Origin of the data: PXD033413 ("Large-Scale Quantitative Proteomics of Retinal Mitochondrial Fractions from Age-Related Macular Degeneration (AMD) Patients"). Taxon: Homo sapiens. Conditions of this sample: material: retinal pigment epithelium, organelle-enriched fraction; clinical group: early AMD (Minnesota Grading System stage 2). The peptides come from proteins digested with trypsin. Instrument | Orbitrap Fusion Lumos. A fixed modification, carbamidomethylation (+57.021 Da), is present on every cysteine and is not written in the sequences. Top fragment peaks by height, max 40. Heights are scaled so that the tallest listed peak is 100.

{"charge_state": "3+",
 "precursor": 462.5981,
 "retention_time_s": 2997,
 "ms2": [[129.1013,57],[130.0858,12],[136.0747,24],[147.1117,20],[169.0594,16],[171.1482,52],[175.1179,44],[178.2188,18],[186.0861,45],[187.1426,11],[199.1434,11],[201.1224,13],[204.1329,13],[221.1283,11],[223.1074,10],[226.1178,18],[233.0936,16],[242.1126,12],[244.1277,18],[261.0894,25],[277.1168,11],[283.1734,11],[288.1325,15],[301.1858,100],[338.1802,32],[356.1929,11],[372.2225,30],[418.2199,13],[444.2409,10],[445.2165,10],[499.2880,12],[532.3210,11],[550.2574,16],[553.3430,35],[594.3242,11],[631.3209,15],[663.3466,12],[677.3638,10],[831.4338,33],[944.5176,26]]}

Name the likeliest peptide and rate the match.
VVDKLSLCVAPGK (0.99)

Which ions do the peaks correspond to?
129.10 y1-H2O
130.09 y1-NH3
147.11 y1
171.15 a2
199.14 b2
204.13 y2
226.12 internal-APG
283.17 y3-H2O
301.19 y3
372.22 y4
444.24 internal-DKLS
594.32 y11^2+
631.32 y6
831.43 y8
944.52 y9

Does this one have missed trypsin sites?
Missed cleavages: 1; C-terminal to K4.

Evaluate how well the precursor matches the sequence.
The expected m/z is 462.5989, making the error -1.7 ppm.